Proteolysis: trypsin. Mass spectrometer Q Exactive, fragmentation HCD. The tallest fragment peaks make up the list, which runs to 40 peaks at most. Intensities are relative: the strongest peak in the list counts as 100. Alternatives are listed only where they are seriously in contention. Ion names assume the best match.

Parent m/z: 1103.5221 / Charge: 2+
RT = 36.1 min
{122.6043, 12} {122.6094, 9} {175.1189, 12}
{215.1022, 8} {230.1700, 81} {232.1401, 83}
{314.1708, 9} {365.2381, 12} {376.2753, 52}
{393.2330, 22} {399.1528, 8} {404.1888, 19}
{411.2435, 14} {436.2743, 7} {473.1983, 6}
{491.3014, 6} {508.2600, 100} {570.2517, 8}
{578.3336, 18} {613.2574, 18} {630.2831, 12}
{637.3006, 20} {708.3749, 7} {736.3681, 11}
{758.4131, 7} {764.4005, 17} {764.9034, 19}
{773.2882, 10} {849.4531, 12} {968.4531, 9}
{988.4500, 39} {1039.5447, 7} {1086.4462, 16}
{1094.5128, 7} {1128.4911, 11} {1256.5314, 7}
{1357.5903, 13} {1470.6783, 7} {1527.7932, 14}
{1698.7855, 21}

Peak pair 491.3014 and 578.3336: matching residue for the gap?
Between the peaks lies a gap of 87.0322, matching serine (S), for which the residue mass is 87.0320.

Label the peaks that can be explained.
y1 +K[TMT6plex] (376.28) | y2 +D (491.30) | y3 +S (578.33) | y6 +C[Carbamidomethyl]TE (968.45) | y7 +C[Carbamidomethyl] (1128.49) | y8 +Q (1256.53) | y9 +T (1357.59) | y10 +L (1470.68) | y12 +EV (1698.79) | b1 +[TMT6plex]-Y (393.23) | b2 +N[Deamidated] (508.26) | b3 +E (637.30) | b4 +V (736.37) | b5 +L (849.45) | a1 (365.24) | a4 (708.37) | parent-H2O++ (1094.51) | cleaved tag (230.17)

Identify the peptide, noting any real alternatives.
[TMT6plex]-YN[Deamidated]EVLTQC[Carbamidomethyl]C[Carbamidomethyl]TESDK[TMT6plex] (0.99)

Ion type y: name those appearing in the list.
y1, y2, y3, y6, y7, y8, y9, y10 and y12.

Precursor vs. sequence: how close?
Computed m/z 1103.5240, giving -1.8 ppm error.

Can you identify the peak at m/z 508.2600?
m/z 508.2600 represents b2, namely the first 2 residues (YN), charge 1+.

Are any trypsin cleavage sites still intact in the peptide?
It has none.